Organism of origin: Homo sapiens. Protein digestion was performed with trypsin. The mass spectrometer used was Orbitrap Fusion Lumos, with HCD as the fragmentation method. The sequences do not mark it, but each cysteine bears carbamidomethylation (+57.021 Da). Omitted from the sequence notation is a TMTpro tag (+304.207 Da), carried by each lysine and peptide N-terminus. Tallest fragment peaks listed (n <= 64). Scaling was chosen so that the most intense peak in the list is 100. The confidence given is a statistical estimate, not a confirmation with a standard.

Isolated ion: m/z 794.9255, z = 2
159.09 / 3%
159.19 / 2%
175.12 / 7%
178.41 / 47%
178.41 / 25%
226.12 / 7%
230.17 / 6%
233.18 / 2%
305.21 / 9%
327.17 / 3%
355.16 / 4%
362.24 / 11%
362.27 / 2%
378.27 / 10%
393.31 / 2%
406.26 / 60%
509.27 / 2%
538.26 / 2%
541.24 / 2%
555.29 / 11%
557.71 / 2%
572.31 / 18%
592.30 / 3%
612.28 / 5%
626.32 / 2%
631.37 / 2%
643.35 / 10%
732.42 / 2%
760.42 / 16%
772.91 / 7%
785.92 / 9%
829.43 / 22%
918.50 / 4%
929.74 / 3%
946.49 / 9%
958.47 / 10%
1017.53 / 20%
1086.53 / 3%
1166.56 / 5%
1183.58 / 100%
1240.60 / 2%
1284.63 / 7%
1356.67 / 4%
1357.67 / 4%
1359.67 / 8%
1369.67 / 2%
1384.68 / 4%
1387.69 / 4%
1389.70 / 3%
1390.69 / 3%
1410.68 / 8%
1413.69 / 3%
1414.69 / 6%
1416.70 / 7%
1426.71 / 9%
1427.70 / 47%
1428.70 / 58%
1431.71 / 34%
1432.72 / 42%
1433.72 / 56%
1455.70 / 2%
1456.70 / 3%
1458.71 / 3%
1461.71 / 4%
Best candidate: TPQEWAPQTAR (near certain, 99%)
Chemical formula: C64[13C]7H110N18[15N]2O21
Share of listed intensity explained: 45%
Backbone bonds with an ion: 7 of 10
Taxon: Homo sapiens
Fragment assignments: {"159.09": "immonium W", "175.12": "y1", "226.12": "internal PQ", "305.21": "whole tag", "327.17": "internal PQT", "355.16": "internal PQE", "378.27": "a1", "406.26": "b1", "541.24": "internal PQEW", "555.29": "y5-NH3", "572.31": "y5", "592.30": "y10^2", "612.28": "internal PQEWA", "626.32": "y6-NH3", "631.37": "b3", "643.35": "y6", "732.42": "a4", "760.42": "b4", "785.92": "p-H2O^2", "829.43": "y7", "918.50": "a5", "946.49": "b5", "958.47": "y8", "1017.53": "b6", "1086.53": "y9", "1166.56": "y10-NH3", "1183.58": "y10"}